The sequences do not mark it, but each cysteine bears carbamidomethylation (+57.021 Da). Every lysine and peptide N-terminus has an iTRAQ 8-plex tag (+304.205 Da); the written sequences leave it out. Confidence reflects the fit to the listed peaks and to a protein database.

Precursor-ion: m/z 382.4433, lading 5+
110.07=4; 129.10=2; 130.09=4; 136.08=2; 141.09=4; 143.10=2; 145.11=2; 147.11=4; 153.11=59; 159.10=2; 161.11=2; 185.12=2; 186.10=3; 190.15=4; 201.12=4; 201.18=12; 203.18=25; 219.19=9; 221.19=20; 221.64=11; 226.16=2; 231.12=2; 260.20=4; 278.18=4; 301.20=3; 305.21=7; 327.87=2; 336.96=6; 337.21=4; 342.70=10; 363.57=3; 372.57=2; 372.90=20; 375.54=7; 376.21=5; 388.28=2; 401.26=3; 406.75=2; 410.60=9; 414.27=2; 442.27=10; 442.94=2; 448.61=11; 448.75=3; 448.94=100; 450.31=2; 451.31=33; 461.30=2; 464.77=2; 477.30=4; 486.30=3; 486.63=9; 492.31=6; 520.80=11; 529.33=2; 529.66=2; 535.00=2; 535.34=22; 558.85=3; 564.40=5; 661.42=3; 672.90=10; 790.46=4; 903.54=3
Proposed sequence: HLEKIDIK
Certainty: 0.98
Modifications: only the fixed ones | Chemical formula: C66[13C]21H150N21[15N]3O22 | Matched intensity: 47% | Bonds covered: 7 of 7 | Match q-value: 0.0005 | Protein match: 60S ribosomal protein L3 (PHATR_13361, B5Y405) | Organism: Phaeodactylum tricornutum | Neutral mass: 1907.180 Da | Order taken from the database: none
Annotated peaks:
110.07=4 <Imm-H>; 129.10=2 <n/a>; 130.09=4 <n/a>; 136.08=2 <n/a>; 141.09=4 <n/a>; 143.10=2 <n/a>; 145.11=2 <n/a>; 147.11=4 <n/a>; 153.11=59 <n/a>; 159.10=2 <n/a>; 161.11=2 <n/a>; 185.12=2 <n/a>; 186.10=3 <n/a>; 190.15=4 <n/a>; 201.12=4 <n/a>; 201.18=12 <n/a>; 203.18=25 <n/a>; 219.19=9 <n/a>; 221.19=20 <n/a>; 221.64=11 <b1 2+>; 226.16=2 <y1 2+>; 231.12=2 <n/a>; 260.20=4 <n/a>; 278.18=4 <b2 2+>; 301.20=3 <n/a>; 305.21=7 <whole tag>; 327.87=2 <n/a>; 336.96=6 <n/a>; 337.21=4 <n/a>; 342.70=10 <b3 2+>; 363.57=3 <n/a>; 372.57=2 <n/a>; 372.90=20 <b4 3+>; 375.54=7 <n/a>; 376.21=5 <n/a>; 388.28=2 <n/a>; 401.26=3 <n/a>; 406.75=2 <n/a>; 410.60=9 <b5 3+>; 414.27=2 <a1>; 442.27=10 <b1>; 442.94=2 <n/a>; 448.61=11 <n/a>; 448.75=3 <n/a>; 448.94=100 <b6 3+>; 450.31=2 <n/a>; 451.31=33 <y1>; 461.30=2 <n/a>; 464.77=2 <n/a>; 477.30=4 <n/a>; 486.30=3 <n/a>; 486.63=9 <b7 3+>; 492.31=6 <n/a>; 520.80=11 <n/a>; 529.33=2 <n/a>; 529.66=2 <n/a>; 535.00=2 <n/a>; 535.34=22 <n/a>; 558.85=3 <b4 2+>; 564.40=5 <y2>; 661.42=3 <y3-H2O>; 672.90=10 <b6 2+>; 790.46=4 <int EKID>; 903.54=3 <n/a>

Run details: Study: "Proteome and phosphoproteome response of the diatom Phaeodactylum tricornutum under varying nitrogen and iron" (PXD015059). The sample is from Phaeodactylum tricornutum. Recorded for this sample: material: cells. Cleavage enzyme: trypsin. The mass spectrometer was LTQ Orbitrap Velos.